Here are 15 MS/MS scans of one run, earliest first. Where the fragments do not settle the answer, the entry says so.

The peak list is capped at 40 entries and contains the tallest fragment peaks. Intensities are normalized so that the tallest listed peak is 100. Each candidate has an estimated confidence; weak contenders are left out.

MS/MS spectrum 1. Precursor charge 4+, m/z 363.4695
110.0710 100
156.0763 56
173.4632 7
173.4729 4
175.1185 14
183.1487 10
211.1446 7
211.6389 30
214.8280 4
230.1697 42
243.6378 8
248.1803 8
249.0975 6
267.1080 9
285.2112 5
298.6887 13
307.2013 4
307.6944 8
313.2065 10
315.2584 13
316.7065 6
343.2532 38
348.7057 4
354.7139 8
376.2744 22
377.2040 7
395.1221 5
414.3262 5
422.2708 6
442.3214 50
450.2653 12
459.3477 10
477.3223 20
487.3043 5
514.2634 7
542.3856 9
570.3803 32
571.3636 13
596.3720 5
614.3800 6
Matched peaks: 376.2744 -> y1, 477.3223 -> y2, 614.3800 -> y3, 307.6944 -> y3++, 313.2065 -> y6+++, 377.2040 -> b1, 514.2634 -> b2, 596.3720 -> y3-H2O, 298.6887 -> y3-H2O++, 450.2653 -> b2-CH4SO, 110.0710 -> imm H, 230.1697 -> intact tag
Sequence: (tmt)-M(ox)HPLLHTK(tmt) (65%)
Neutral mass: 1449.849 Da

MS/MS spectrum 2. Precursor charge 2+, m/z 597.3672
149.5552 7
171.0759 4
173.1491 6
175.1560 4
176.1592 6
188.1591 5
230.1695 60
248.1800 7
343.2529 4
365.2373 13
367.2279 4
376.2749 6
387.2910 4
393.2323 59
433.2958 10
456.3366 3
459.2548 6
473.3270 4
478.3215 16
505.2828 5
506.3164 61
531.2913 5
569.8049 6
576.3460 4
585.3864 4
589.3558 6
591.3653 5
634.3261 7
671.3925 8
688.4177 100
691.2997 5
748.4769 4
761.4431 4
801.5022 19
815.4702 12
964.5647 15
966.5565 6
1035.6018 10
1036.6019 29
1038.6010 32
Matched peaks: nothing assigned
Sequence: no confident match
Neutral mass: 1192.720 Da

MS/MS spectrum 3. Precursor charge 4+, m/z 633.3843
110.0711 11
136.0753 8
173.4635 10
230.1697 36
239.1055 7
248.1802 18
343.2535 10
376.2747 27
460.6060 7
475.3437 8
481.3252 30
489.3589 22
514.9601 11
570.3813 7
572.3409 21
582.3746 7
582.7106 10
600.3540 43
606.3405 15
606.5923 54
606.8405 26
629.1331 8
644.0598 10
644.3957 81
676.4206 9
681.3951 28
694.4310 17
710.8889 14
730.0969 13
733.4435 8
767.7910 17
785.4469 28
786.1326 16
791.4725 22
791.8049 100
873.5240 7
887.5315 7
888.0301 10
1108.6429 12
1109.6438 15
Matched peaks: 376.2747 -> y1, 489.3589 -> y2, 481.3252 -> y4++, 694.4310 -> y8++, 582.3746 -> y9+++, 644.3957 -> y11+++, 730.0969 -> y14+++, 343.2535 -> b1, 600.3540 -> b4, 572.3409 -> b7++, 785.4469 -> b11++, 681.3951 -> b13+++, 629.1331 -> precursor-NH3++++, 230.1697 -> intact tag, 582.7106 -> y9+++ isotope
Sequence: (tmt)-LAADGEK(tmt)PLTDK(tmt)DLK(tmt) (85%)
Elemental formula: C102[13C]16H200N22[15N]4O33; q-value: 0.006; Neutral mass: 2529.508 Da

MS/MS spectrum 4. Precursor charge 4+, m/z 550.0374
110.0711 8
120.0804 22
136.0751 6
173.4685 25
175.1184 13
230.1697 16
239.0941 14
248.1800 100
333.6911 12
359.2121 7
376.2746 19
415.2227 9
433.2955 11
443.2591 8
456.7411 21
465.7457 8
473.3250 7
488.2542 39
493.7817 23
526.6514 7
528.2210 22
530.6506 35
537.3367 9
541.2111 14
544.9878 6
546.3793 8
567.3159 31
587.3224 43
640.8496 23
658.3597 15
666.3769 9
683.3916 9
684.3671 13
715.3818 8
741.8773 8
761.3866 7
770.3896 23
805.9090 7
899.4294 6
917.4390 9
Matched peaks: nothing assigned
Sequence: unknown
Neutral mass: 2196.120 Da

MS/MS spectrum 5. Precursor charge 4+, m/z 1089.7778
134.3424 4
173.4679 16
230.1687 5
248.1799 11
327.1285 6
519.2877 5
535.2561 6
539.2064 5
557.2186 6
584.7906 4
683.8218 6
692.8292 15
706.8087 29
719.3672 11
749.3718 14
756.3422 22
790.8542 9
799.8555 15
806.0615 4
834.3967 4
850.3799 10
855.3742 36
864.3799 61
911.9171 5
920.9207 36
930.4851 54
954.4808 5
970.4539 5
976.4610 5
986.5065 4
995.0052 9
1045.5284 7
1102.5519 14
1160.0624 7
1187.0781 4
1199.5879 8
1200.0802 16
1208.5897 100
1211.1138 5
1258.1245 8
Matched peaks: nothing assigned
Sequence: unknown
Neutral mass: 4355.082 Da

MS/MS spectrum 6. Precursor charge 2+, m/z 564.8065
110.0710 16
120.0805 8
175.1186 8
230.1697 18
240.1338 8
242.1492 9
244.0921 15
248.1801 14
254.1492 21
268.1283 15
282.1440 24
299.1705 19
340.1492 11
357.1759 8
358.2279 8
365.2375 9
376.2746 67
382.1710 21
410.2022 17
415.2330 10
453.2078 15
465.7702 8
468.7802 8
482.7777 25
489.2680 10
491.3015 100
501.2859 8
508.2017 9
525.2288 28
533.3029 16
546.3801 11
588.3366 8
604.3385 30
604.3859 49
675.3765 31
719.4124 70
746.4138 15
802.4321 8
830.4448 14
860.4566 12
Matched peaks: nothing assigned
Sequence: unknown
Neutral mass: 1127.598 Da

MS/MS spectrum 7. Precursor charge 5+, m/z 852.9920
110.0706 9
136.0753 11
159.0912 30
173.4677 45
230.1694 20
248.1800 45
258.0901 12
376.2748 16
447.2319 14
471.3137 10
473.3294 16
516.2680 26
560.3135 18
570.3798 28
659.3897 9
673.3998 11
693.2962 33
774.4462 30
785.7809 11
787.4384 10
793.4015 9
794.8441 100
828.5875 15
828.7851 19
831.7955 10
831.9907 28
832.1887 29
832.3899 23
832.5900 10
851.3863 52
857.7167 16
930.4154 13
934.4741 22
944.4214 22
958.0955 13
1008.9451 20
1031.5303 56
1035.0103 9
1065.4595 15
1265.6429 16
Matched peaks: nothing assigned
Sequence: no reliable match
Neutral mass: 4259.924 Da

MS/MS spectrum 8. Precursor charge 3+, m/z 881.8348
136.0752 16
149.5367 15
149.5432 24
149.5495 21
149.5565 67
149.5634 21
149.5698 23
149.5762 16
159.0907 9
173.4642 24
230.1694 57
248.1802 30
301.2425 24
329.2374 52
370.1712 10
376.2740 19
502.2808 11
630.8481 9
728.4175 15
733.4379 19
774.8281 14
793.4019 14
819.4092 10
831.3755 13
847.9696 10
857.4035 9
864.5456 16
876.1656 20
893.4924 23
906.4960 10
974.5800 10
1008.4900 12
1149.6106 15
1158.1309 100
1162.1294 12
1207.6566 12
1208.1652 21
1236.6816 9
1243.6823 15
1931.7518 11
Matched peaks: nothing assigned
Sequence: no confident match
Neutral mass: 2642.483 Da

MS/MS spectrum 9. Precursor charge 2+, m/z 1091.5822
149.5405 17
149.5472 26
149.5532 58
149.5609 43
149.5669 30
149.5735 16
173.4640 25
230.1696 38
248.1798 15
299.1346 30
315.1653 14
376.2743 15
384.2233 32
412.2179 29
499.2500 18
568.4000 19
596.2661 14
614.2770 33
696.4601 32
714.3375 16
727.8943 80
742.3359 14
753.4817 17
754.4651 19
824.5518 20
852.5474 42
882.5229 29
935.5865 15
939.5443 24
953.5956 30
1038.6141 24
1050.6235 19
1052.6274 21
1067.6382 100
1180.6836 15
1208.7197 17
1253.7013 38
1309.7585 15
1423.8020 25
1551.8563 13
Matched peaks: nothing assigned
Sequence: no confident match
Neutral mass: 2181.150 Da

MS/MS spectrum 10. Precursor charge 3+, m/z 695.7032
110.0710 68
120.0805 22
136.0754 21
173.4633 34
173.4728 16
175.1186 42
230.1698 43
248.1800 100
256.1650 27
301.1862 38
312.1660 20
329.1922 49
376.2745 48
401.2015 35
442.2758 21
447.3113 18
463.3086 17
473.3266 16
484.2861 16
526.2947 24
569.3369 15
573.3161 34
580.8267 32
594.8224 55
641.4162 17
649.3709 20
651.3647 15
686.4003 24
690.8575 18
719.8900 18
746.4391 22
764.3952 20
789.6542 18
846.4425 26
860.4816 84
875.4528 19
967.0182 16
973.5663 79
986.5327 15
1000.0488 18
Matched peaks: nothing assigned
Sequence: no reliable match
Neutral mass: 2084.088 Da

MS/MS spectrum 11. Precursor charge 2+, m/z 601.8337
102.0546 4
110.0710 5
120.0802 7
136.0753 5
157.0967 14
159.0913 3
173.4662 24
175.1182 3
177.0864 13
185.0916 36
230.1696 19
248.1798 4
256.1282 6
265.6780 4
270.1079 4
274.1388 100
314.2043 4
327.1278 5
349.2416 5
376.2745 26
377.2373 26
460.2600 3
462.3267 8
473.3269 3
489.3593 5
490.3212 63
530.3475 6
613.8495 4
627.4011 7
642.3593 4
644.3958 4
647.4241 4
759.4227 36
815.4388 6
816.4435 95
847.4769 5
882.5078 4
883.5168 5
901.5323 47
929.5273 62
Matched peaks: 177.0864 -> y2, 274.1388 -> y3, 377.2373 -> b1, 490.3212 -> b2, 644.3958 -> b4, 759.4227 -> b5, 816.4435 -> b6, 929.5273 -> b7, 256.1282 -> y3-H2O, 349.2416 -> a1, 462.3267 -> a2, 901.5323 -> a7, 157.0967 -> int PS-CO, 185.0916 -> int PS, 270.1079 -> int PGD, 327.1278 -> int PGDG, 120.0802 -> imm F, 230.1696 -> intact tag
Sequence: (tmt)-FLPGDGLPSA (95%)
Elemental formula: C53[13C]4H88N11[15N]O16; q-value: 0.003; Neutral mass: 1201.653 Da

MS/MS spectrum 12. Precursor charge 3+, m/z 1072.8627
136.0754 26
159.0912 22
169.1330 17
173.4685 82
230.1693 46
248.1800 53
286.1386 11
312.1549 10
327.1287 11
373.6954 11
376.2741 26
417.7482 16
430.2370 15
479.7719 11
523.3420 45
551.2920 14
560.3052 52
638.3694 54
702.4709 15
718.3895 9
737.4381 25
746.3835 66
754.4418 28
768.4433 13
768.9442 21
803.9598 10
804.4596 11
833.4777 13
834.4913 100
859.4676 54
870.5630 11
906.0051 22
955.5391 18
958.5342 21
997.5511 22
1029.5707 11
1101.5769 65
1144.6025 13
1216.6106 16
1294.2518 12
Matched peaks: nothing assigned
Sequence: no confident match
Neutral mass: 3215.566 Da

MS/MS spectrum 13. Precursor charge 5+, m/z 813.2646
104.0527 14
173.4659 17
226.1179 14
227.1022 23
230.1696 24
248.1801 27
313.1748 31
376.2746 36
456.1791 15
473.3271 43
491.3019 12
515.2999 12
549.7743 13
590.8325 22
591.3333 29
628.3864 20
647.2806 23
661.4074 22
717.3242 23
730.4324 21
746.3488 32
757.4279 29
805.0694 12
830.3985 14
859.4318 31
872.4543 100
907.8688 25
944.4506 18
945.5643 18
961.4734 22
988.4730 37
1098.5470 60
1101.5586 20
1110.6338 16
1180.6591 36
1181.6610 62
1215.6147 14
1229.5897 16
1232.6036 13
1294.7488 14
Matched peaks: nothing assigned
Sequence: unidentified
Neutral mass: 4061.287 Da

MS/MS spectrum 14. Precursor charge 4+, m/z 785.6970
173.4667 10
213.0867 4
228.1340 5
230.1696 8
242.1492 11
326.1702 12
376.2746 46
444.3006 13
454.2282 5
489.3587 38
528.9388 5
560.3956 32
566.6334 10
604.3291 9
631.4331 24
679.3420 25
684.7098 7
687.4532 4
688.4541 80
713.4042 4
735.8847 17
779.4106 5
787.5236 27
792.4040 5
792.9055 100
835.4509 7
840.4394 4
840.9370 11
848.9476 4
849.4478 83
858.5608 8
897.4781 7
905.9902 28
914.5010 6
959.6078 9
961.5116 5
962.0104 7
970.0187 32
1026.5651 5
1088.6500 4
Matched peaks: nothing assigned
Sequence: unknown
Neutral mass: 3138.759 Da

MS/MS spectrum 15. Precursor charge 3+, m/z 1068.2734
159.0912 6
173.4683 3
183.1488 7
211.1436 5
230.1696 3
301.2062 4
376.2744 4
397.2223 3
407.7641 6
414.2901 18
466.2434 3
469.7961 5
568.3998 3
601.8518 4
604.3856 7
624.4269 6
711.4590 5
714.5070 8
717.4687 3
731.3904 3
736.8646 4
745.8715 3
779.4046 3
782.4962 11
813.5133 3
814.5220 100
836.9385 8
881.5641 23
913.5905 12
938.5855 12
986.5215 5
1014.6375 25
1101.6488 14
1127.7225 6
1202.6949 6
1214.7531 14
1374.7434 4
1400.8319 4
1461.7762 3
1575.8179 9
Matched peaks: nothing assigned
Sequence: unassigned
Neutral mass: 3201.798 Da

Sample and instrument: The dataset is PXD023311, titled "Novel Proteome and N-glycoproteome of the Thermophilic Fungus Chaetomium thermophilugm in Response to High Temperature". Material from Thermochaetoides thermophila was analysed. The study asks how the thermophilic fungus Chaetomium thermophilum adapts to high temperature. Mycelia grown for 3 days at the minimum, optimum and maximum growth temperatures (30, 50 and 55 °C) were compared by TMT-labelled quantitative proteomics and HILIC-enriched N-glycoproteomics. Recorded for this sample: strain: CGMCC 3.17990; material: mycelium; medium: CCM medium; time: 3 days growth; temperature: 30, 50 and 55 °C mixed in one TMT set; fraction: 2. The sample was digested using trypsin. Instrument: Q Exactive Plus, HCD.